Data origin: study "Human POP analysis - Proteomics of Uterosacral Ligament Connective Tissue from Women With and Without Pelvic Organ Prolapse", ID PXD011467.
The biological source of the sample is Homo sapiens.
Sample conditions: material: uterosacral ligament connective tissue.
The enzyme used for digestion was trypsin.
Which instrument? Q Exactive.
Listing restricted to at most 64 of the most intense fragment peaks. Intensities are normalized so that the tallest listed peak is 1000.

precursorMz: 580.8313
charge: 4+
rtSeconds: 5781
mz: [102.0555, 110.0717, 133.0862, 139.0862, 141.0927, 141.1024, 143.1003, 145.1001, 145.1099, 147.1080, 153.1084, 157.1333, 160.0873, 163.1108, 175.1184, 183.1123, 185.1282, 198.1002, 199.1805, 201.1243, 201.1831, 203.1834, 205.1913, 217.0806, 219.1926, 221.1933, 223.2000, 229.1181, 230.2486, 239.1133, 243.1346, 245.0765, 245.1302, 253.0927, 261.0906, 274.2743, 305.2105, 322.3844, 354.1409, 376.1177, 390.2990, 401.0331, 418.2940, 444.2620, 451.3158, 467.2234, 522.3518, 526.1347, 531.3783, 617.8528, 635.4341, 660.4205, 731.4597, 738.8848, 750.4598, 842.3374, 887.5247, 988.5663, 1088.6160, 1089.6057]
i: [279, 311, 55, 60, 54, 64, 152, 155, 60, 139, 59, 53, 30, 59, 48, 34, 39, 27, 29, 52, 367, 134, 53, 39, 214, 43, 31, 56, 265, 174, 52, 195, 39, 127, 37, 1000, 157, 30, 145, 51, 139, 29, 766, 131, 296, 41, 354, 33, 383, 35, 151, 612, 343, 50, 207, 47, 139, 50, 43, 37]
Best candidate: [iTRAQ8plex]-LLEALDEMLTHDIAK[iTRAQ8plex] [confident, 99%]
Elemental formula: C89[13C]14H174N24[15N]2O31S
Theoretical neutral mass: 2319.2969 Da
Cleavages seen: 12 of 14
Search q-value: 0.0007
Protein: EH domain-containing protein 2 (EHD2, Q9NZN4)
Protein positions: 378-392
Organism: Homo sapiens
Residues the ladder does not order: D6-E7, M8-L9
Fragment ions:
102.0555  imm E
110.0717  imm H
157.1333  internal AL-CO
185.1282  internal AL
201.1243  internal LD-CO
217.0806  internal DE-CO
229.1181  internal LD
239.1133  internal TH
243.1346  internal LE
245.0765  internal DE
245.1302  internal ML
253.0927  internal HD
261.0906  internal EM
305.2105  whole tag
354.1409  internal THD
376.1177  internal DEM
390.2990  a(1)
418.2940  b(1)
444.2620  y(5) 2+
451.3158  y(1)
467.2234  internal LTHD
522.3518  y(2)
531.3783  b(2)
635.4341  y(3)
660.4205  b(3)
731.4597  b(4)
738.8848  y(10) 2+
750.4598  y(4)
887.5247  y(5)
988.5663  y(6)
1088.6160  b(7)